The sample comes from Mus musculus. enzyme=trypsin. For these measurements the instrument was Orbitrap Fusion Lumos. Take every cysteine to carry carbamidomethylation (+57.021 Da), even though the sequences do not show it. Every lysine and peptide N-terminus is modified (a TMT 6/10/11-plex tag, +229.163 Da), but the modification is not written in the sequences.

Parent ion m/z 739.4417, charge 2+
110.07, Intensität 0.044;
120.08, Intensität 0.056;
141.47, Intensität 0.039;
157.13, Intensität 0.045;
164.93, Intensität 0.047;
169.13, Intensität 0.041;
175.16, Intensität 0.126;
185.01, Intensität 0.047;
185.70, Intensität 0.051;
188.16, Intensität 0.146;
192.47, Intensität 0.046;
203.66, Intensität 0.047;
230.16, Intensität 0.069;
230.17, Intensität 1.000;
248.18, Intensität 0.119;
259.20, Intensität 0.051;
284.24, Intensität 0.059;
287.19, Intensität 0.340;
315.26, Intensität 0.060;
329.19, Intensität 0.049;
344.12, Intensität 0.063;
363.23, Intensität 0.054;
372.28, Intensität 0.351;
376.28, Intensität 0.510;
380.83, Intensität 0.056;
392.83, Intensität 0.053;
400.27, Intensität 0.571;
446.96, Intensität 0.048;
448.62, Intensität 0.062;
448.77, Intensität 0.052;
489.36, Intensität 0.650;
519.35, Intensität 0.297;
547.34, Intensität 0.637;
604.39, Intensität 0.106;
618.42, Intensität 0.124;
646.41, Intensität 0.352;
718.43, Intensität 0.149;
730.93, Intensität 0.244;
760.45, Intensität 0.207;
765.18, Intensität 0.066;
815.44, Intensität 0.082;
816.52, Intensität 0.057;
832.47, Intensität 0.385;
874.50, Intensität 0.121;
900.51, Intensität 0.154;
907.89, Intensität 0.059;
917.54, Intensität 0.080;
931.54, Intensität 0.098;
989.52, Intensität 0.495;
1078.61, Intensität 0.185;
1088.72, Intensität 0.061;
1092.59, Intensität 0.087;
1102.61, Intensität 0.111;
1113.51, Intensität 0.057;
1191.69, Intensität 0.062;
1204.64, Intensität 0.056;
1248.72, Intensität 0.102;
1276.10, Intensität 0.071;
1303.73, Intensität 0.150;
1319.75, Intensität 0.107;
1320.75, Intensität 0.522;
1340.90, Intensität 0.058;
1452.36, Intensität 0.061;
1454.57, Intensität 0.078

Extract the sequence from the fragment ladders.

The precursor's neutral mass is 1476.869 Da, given m/z 739.4417 and charge 2+.

Stepping through the y ions from the C-terminus, beginning from water plus a proton (19.018):
y1 376.28: +357.26 = K(+229.16)
y2 489.36: +113.08 = L/I
y3 604.39: +115.03 = D
y4 718.43: +114.04 = N
y5 832.47: +114.04 = N
y6 931.54: +99.07 = V
y7 1078.61: +147.07 = F
y8 1191.69: +113.08 = L/I
Interval from the last y ion to the full peptide (MH+): 286.19 = G with the terminal +229.16

From a start of one proton (1.007), the b ions read from the N-terminal end:
b1 287.19: +286.18 = G with the terminal +229.16
b2 400.27: +113.08 = L/I
b3 547.34: +147.07 = F
b4 646.41: +99.07 = V
b5 760.45: +114.04 = N
b6 874.50: +114.05 = N
b7 989.52: +115.02 = D
b8 1102.61: +113.09 = L/I
What is left from the last b ion to MH+ less water: 357.26 = K(+229.16)

Calculated mass 1476.871 Da; matched peptide GLFVNNDLK. Caveat: nothing in these steps tells L from I.

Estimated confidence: 0.99
Fragment assignments: 120.08 [imm. F] | 230.17 [cleaved tag] | 259.20 [a1] | 287.19 [b1] | 344.12 [internal NND] | 372.28 [a2] | 376.28 [y1] | 400.27 [b2] | 489.36 [y2] | 519.35 [a3] | 547.34 [b3] | 604.39 [y3] | 618.42 [a4] | 646.41 [b4] | 718.43 [y4] | 730.93 [parent-NH3²⁺] | 760.45 [b5] | 815.44 [y5-NH3] | 832.47 [y5] | 874.50 [b6] | 931.54 [y6] | 989.52 [b7] | 1078.61 [y7] | 1102.61 [b8] | 1191.69 [y8]